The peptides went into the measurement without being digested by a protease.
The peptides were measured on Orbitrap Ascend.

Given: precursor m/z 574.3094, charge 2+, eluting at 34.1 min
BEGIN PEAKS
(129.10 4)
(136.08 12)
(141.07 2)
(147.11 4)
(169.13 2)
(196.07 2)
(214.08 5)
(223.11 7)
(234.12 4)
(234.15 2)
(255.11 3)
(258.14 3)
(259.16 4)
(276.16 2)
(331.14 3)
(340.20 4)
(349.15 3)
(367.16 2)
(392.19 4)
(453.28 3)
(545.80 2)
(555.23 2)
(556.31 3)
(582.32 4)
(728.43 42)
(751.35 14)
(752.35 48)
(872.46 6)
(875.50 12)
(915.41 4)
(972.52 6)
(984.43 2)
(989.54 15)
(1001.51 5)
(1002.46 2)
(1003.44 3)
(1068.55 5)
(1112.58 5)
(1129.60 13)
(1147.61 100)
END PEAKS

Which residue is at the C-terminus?
K, lysine.

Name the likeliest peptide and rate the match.
GTNFPNKIEK, probability 0.99

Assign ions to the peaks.
precursor 1147.61; y6 728.43; y8 989.54; y7 875.50; y8-NH3 972.52; b8 872.46; b9 1001.51; y1 147.11; y1-H2O 129.10; int. PNKIE 582.32; int. PNK 340.20; y2-H2O 258.14; b3-H2O 255.11; int. PNKI 453.28; y9²⁺ 545.80; b2-H2O 141.07; y2 276.16